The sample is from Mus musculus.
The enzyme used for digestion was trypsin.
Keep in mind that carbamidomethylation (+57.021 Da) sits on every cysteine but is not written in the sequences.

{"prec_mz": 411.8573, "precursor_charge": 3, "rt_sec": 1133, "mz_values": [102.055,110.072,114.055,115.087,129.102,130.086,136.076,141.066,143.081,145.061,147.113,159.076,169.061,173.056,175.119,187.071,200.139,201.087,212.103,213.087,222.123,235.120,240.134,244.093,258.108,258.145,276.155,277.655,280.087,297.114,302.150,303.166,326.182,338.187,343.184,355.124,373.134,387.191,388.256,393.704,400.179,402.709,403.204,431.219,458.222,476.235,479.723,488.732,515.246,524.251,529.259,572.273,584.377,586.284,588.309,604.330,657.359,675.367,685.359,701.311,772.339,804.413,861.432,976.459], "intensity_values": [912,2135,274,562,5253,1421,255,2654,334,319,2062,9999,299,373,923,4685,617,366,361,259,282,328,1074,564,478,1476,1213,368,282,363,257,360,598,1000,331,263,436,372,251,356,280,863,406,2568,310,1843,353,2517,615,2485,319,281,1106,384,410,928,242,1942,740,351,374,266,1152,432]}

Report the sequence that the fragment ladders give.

Taking the precursor at m/z 411.8573 with its charge of 3+, we get a neutral mass of 1232.550 Da.

In the y series, reading runs from the C-terminus and begins at water plus a proton (19.018):
y1 147.113: +128.095 = K
y2 276.155: +129.042 = E
y4 476.235: +200.080 = a gap that could be A + E
y5 604.330: +128.095 = K
y6 675.367: +71.037 = A
y7 804.413: +129.046 = E
y8 861.432: +57.019 = G
y9 976.459: +115.027 = D
Remainder from the last y ion to MH+: 257.10 = a gap that could be A + W, or C(+57.02) + P, or E + Q

The b ladder begins at 1.007 (a proton) and is read from the N-terminus:
b 187.071: +186.064 = a gap that could be W, or A + D, or E + G
b 258.108: +71.037 = A
b 373.134: +115.026 = D

These steps get as far as [186.064 Da]ADGEAK[200.080 Da]EK, leaving the gaps open.

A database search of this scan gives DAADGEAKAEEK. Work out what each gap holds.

DA accounts for the 186.064 gap (calc. 186.064).
AE accounts for the 200.080 gap (calc. 200.080).
Peptide mass: 1232.552 Da (calculated).

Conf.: 0.99
Explained peaks: imm. E = 102.055 | int. AA-CO = 115.087 | y1-H2O = 129.102 | y1-NH3 = 130.086 | int. AA = 143.081 | int. DG-CO = 145.061 | y1 = 147.113 | a2 = 159.076 | b2-H2O = 169.061 | int. DG = 173.056 | b2 = 187.071 | int. AK = 200.139 | int. EA = 201.087 | int. ADG = 244.093 | b3 = 258.108 | y2-H2O = 258.145 | y2 = 276.155 | y6++ = 338.187 | b4-H2O = 355.124 | b4 = 373.134 | y3-H2O = 387.191 | y7-H2O++ = 393.704 | y7++ = 402.709 | y8++ = 431.219 | y4-H2O = 458.222 | y4 = 476.235 | y9-H2O++ = 479.723 | y9++ = 488.732 | y10-H2O++ = 515.246 | y10++ = 524.251 | y5 = 604.330 | y6-H2O = 657.359 | y6 = 675.367 | y7 = 804.413 | y8 = 861.432 | y9 = 976.459